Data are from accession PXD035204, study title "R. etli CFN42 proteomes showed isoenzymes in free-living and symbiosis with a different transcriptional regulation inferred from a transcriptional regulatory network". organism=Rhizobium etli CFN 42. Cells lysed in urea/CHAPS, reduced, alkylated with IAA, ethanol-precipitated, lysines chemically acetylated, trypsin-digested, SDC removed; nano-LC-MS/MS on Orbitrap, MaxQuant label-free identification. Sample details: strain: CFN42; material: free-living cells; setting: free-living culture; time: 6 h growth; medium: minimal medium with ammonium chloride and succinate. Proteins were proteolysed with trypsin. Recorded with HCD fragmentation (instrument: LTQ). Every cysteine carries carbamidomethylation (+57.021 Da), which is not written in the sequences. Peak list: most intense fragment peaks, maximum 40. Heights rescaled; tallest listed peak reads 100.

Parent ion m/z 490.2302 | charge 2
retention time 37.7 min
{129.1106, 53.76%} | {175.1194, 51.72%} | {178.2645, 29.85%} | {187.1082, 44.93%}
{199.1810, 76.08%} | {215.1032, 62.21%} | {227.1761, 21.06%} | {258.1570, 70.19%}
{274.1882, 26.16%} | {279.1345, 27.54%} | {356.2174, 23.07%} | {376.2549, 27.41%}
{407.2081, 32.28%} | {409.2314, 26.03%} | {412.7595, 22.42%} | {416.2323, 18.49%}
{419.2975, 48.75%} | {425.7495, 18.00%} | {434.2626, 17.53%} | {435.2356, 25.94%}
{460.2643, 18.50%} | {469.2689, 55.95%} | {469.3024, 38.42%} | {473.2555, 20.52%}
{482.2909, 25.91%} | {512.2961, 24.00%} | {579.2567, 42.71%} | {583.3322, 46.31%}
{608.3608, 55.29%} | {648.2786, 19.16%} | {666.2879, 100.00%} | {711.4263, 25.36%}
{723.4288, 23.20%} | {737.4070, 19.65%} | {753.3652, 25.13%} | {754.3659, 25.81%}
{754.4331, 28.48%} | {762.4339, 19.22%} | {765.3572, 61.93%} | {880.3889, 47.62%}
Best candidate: VDVSGDMTR, probability 99%
Chemical formula: C38H66N12O16S
Theoretical neutral mass: 978.4440 Da
Matched intensity: 37%
Bonds covered: 6 of 8
From protein: Glutamate synthase [NADPH] large chain (gltB, Q2K4B4)
Protein positions: 1504-1512
Species: Rhizobium etli
Measured neutral mass: 978.446 Da
Residues the ladder does not order: G5-D6, M7-T8
Labelled peaks:
- y6, 666.2879
- y2-H2O, 258.1570
- b2, 215.1032
- y7, 765.3572
- y1, 175.1194
- y8, 880.3889
- a2, 187.1082
- y5, 579.2567
- y3, 407.2081
- y6-H2O, 648.2786